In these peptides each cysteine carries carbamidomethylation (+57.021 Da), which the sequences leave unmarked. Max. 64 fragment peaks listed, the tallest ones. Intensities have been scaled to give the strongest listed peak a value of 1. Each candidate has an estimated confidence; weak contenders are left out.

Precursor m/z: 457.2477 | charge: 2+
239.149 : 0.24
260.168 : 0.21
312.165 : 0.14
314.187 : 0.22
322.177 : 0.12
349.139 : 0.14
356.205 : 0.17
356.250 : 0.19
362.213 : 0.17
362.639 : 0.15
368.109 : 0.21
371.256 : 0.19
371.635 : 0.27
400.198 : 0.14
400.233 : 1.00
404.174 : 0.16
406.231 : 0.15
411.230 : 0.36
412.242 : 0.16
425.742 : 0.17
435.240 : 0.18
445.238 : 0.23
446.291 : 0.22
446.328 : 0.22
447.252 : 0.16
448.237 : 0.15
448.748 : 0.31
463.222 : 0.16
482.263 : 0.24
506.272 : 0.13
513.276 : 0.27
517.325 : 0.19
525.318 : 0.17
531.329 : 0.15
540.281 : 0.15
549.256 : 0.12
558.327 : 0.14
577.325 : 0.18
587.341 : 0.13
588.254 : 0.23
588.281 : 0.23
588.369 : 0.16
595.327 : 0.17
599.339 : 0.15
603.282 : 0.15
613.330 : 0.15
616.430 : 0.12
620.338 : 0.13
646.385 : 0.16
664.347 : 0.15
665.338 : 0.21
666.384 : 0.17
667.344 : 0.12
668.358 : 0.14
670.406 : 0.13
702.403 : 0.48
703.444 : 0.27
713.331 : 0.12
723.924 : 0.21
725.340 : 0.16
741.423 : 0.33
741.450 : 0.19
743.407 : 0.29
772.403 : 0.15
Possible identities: no peptide assigned

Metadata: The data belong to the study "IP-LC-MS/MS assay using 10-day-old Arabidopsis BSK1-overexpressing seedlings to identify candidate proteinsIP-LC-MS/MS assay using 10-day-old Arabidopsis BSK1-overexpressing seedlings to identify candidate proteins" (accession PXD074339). This sample is of Arabidopsis thaliana origin. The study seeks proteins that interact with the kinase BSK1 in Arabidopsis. Conditions of this sample: material: seedlings; time: 10 days; extract: anti-GFP immunoprecipitation. Enzyme used for proteolysis: trypsin. The mass spectrometer used was timsTOF Pro, with CID as the fragmentation method.